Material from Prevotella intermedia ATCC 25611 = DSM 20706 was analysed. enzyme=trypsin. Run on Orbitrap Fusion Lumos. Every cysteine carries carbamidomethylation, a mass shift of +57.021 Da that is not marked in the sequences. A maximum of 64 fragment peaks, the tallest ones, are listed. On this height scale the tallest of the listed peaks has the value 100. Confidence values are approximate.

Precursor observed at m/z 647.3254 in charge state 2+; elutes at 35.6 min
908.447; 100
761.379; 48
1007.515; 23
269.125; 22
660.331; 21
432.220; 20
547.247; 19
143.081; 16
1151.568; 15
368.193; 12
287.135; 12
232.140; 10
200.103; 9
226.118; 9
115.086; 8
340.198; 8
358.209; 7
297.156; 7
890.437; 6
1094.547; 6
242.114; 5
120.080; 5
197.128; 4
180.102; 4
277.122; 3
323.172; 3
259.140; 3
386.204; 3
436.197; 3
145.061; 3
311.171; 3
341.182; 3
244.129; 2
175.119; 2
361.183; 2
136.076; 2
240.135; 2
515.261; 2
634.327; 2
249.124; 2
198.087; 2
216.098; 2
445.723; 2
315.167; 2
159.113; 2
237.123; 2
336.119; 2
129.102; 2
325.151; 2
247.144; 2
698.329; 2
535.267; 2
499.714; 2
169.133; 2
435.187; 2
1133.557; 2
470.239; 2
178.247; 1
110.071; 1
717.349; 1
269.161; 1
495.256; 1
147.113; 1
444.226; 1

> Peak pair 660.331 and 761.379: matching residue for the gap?
Gap 101.048: threonine (T), residue mass 101.048.

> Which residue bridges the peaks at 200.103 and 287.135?
The gap equals 87.032 and corresponds to serine (S), which has a residue mass of 87.032.

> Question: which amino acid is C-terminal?
Arginine, symbol R.

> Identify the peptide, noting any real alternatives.
AAGSVFTLDAEGR
Reliability: almost certain

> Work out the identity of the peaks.
908.447: y8, 761.379: y7, 1007.515: y9, 269.125: b4-H2O, 660.331: y6, 432.220: y4, 547.247: y5, 143.081: b2, 1151.568: y11, 368.193: b5-H2O, 287.135: b4, 232.140: y2, 200.103: b3, 226.118: internal-GSV-H2O, 115.086: a2, 358.209: a5, 890.437: y8-H2O, 1094.547: y10, 120.080: imm F, 259.140: a4, 386.204: b5, 145.061: internal-GS, 244.129: internal-GSV, 175.119: y1, 361.183: y3, 515.261: b6-H2O, 249.124: internal-FT, 198.087: internal-AGS-H2O, 216.098: internal-AGS, 445.723: y8-H2O++, 315.167: internal-AGSV, 247.144: internal-VF, 1133.557: y11-H2O, 495.256: y9-H2O++

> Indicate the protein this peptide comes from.
Uncharacterized protein (CTM46_08640, A0A2D3LLM4), residues 53 to 65 (not unique: other genes encoding it, 4).

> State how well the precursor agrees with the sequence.
Error +0.1 ppm vs. calculated m/z 647.3253.

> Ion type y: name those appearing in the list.
y1, y2, y3, y4, y5, y6, y7, y8, y9, y10 and y11.